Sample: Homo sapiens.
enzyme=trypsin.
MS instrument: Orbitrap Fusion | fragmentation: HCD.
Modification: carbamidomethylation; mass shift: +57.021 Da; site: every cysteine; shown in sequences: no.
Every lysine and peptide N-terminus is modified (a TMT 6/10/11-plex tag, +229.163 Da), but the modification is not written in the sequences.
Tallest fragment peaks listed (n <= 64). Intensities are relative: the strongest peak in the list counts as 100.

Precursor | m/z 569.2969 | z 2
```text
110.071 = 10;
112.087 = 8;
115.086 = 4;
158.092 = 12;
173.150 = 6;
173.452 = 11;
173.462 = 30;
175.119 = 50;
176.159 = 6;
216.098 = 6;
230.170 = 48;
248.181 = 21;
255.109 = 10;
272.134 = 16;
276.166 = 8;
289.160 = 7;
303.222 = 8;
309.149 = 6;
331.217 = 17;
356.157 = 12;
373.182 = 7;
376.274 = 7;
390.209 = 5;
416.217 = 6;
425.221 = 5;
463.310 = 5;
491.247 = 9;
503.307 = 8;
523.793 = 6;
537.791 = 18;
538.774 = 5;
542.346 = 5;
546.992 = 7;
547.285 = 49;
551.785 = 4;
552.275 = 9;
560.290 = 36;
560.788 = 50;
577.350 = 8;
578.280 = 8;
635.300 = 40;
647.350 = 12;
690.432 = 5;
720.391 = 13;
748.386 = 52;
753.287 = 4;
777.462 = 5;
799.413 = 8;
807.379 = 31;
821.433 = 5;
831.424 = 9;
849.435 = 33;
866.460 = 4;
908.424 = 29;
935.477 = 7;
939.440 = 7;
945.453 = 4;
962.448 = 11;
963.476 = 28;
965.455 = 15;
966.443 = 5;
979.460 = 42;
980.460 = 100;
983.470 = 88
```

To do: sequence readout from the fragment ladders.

Taking the precursor at m/z 569.2969 with its charge of 2+, we get a neutral mass of 1136.579 Da.

y ladder, starting at 19.018 for water plus a proton, read from the C-terminus:
y1 175.119: +156.101 = R
y2 289.160: +114.041 = N
y3 390.209: +101.049 = T
y ion 647.350: +257.141 = a gap that fits R + T (order open)
y ion 807.379: +160.029 = C(+57.02)
The whole peptide (MH+) lies 330.21 above the last y ion, matching T with the terminal +229.16

From a start of one proton (1.007), the b ions read from the N-terminal end:
b1 331.217: +330.210 = T with the terminal +229.16
b2 491.247: +160.030 = C(+57.02)
b3 578.280: +87.033 = S
b4 635.300: +57.020 = G
b5 748.386: +113.086 = L/I
b6 849.435: +101.049 = T
b7 963.476: +114.041 = N
Remainder from the last b ion to MH+ minus water: 156.10 = R

Peptide matched to the spectrum: TCSGLTNR, computed mass 1136.581 Da. Note that the steps do not separate L from I.

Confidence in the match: 0.99
Fragment annotation:
112.087 → R-NH3 immonium
158.092 → y1-NH3
175.119 → y1
230.170 → tag ion
272.134 → y2-NH3
289.160 → y2
303.222 → a1
331.217 → b1
373.182 → y3-NH3
390.209 → y3
491.247 → b2
560.290 → prec-H2O++
560.788 → prec-NH3++
578.280 → b3
635.300 → b4
647.350 → y6
720.391 → a5
748.386 → b5
807.379 → y7
821.433 → a6
831.424 → b6-H2O
849.435 → b6
935.477 → a7
963.476 → b7